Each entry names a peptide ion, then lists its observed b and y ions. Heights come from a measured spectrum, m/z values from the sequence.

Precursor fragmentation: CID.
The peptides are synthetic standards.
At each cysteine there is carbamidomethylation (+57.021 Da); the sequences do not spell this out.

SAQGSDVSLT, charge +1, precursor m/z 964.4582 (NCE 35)
- 287.14,1 b3
- 320.18,1 y3
- 344.16,1 b4
- 419.25,1 y4
- 431.19,2 b5
- 534.28,2 y5
- 546.22,12 b6
- 621.31,2 y6
- 645.28,67 b7
- 678.33,10 y7
- 732.32,37 b8
- 806.39,25 y8
- 845.40,100 b9
- 877.43,1 y9

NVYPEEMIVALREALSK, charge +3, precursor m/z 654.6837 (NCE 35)
- 214.12,3 b2
- 234.14,1 y2
- 274.16,1 y5^2
- 347.23,1 y3
- 377.18,6 b3
- 408.75,1 y7^2
- 418.27,1 y4
- 444.27,1 y8^2
- 474.23,1 b4
- 493.80,1 y9^2
- 547.31,1 y5
- 550.35,1 y10^2
- 603.28,1 b5
- 615.87,1 y11^2
- 680.39,1 y12^2
- 708.37,1 b12^2
- 744.91,1 y13^2
- 816.49,1 y7
- 864.95,1 b15^2
- 874.97,100 y15^2
- 887.53,1 y8
- 908.47,1 b16^2
- 924.50,1 y16^2
- 976.44,1 b8
- 986.60,1 y9
- 1359.77,1 y12

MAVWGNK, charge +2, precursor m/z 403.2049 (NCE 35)
- 147.11,73 y1
- 203.08,48 b2
- 261.16,13 y2
- 302.15,47 b3
- 302.17,47 y5^2
- 318.18,21 y3
- 488.23,66 b4
- 504.26,68 y4
- 545.25,4 b5
- 603.32,100 y5
- 659.30,5 b6
- 674.36,40 y6

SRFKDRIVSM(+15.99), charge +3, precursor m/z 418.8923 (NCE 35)
- 166.05,12 y1
- 196.11,1 b3^2
- 244.14,2 b2
- 253.09,13 y2
- 260.16,1 b4^2
- 311.17,1 y5^2
- 317.67,8 b5^2
- 352.15,2 y3
- 395.72,5 b6^2
- 432.73,1 y7^2
- 452.26,8 b7^2
- 465.24,1 y4
- 501.80,100 b8^2
- 506.27,1 y8^2
- 519.30,2 b4
- 545.31,54 b9^2
- 584.32,1 y9^2
- 621.34,4 y5
- 634.33,2 b5
- 736.37,1 y6
- 790.43,1 b6
- 864.46,1 y7

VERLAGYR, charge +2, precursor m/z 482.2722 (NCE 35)
- 175.12,16 y1
- 229.12,7 b2
- 290.17,2 y5^2
- 313.68,1 b6^2
- 338.18,3 y2
- 368.22,100 y6^2
- 385.22,14 b3
- 395.20,12 y3
- 395.22,12 b7^2
- 432.74,4 y7^2
- 466.24,26 y4
- 498.30,3 b4
- 569.34,12 b5
- 579.32,38 y5
- 626.36,10 b6
- 735.43,1 y6
- 789.43,37 b7
- 864.47,1 y7

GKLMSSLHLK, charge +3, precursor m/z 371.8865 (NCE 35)
- 147.11,9 y1
- 150.11,1 b3^2
- 186.12,45 b2
- 199.13,14 y3^2
- 215.63,2 b4^2
- 255.67,10 y4^2
- 259.14,4 b5^2
- 260.20,17 y2
- 299.19,27 y5^2
- 299.21,27 b3
- 302.66,2 b6^2
- 342.71,21 y6^2
- 397.26,40 y3
- 408.23,47 y7^2
- 427.73,17 b8^2
- 430.25,17 b4
- 464.77,100 y8^2
- 484.27,14 b9^2
- 510.34,20 y4
- 517.28,6 b5
- 528.82,2 y9^2
- 597.37,24 y5
- 604.31,10 b6
- 684.40,85 y6
- 717.40,3 b7
- 815.44,7 y7
- 854.46,1 b8
- 928.53,1 y8
- 967.54,1 b9

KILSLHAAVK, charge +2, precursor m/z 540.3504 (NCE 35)
- 242.19,7 b2
- 246.18,4 y2
- 263.16,1 y5^2
- 278.20,1 b5^2
- 317.22,3 y3
- 319.70,1 y6^2
- 346.73,1 b6^2
- 355.27,6 b3
- 363.22,2 y7^2
- 382.24,3 b7^2
- 388.26,8 y4
- 417.76,13 b8^2
- 419.76,8 y8^2
- 442.30,3 b4
- 467.30,17 b9^2
- 476.30,32 y9^2
- 525.31,18 y5
- 555.39,5 b5
- 638.40,11 y6
- 692.45,10 b6
- 725.43,38 y7
- 763.48,5 b7
- 834.52,10 b8
- 838.51,100 y8
- 933.59,29 b9
- 951.60,48 y9

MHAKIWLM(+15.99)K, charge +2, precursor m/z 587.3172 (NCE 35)
- 269.11,77 b2
- 291.17,1 b5^2
- 294.15,12 y2
- 340.14,33 b3
- 353.70,1 y5^2
- 384.20,1 b6^2
- 407.23,10 y3
- 417.75,1 y6^2
- 453.27,2 y7^2
- 468.24,12 b4
- 514.26,16 b8^2
- 521.80,32 y8^2
- 581.32,10 b5
- 593.31,9 y4
- 706.40,26 y5
- 767.40,11 b6
- 834.49,31 y6
- 880.49,22 b7
- 905.53,100 y7
- 1027.52,12 b8
- 1042.59,6 y8